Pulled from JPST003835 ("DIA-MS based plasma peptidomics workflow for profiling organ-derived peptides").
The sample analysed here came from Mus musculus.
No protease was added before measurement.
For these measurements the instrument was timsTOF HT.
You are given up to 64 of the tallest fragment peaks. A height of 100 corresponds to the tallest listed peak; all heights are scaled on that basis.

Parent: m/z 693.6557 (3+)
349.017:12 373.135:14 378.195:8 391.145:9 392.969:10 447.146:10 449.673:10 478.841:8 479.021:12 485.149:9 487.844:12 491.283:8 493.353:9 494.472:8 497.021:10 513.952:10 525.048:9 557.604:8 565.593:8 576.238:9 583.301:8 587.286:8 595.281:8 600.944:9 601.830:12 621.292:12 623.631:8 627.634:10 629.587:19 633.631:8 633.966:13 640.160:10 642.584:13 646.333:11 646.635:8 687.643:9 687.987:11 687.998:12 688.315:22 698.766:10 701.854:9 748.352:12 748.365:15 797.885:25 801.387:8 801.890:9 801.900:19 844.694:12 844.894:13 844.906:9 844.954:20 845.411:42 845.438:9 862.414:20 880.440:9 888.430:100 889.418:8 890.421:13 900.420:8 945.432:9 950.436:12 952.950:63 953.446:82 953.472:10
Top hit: SSESSEANSPKSIVHEEVY [possible]
Neutral mass: 2077.945 Da
Marked peaks: 373.14: b(4)-H2O; 391.15: b(4); 687.64: parent-H2O³⁺; 687.99: parent-NH3³⁺; 801.39: y(14)²⁺; 801.89: y(14)²⁺+i; 844.91: y(15)²⁺; 888.43: y(7); 952.95: y(17)²⁺; 953.45: y(17)²⁺+i